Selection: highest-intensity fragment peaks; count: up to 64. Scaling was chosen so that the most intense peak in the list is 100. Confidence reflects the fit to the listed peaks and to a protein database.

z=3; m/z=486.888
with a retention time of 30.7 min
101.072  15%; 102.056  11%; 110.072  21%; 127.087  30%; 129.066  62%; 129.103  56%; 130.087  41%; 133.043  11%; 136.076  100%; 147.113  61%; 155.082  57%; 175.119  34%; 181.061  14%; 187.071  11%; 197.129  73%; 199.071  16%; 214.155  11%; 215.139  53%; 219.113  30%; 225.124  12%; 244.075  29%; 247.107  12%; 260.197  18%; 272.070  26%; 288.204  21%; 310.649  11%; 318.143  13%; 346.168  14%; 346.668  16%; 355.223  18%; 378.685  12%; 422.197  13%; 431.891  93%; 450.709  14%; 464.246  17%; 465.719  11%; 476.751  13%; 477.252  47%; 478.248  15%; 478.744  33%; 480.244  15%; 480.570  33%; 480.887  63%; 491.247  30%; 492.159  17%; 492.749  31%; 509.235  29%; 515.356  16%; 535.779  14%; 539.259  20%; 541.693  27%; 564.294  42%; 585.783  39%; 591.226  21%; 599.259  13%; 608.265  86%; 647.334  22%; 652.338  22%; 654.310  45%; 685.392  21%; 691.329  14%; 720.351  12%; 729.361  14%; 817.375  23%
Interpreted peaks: 480.887 p-H2O^3+ | 147.113 y1 | 129.103 y1-H2O | 130.087 y1-NH3 | 585.783 y11^2+ | 492.749 y9^2+ | 541.693 b10-H2O^2+ | 272.070 b2-NH3 | 110.072 imm. H | 591.226 b11-H2O^2+ | 355.223 y7^2+ | 260.197 y2 | 492.159 b9-H2O^2+ | 515.356 y5 | 101.072 a1 | 102.056 imm. E | 133.043 imm. C(cam)
Sequence: QC[Carbamidomethyl]GEC[Carbamidomethyl]DGHGVVIK (high, 99%)
Calculated mass: 1457.6391 Da
Matched intensity: 27%
Backbone bonds with an ion: 6 of 12
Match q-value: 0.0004
Source protein: Serine/threonine-protein phosphatase (WBGene00112650, A0A2A6BKD4)
Neutral mass: 1457.642 Da
Order not fixed by the main ion series: Q1-C2, G3-E4, C5-D6, G7-H8, G9-V11

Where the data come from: Organisms in this study: Caenorhabditis briggsae and Pristionchus pacificus. Sample details: material: whole animals (gravid adults); genotype: wild type; treatment: IgG control (rabbit IgG); time: adult; extract: immunoprecipitation. The digest was prepared with trypsin. The instrument was Q Exactive Plus, and the fragmentation method was HCD.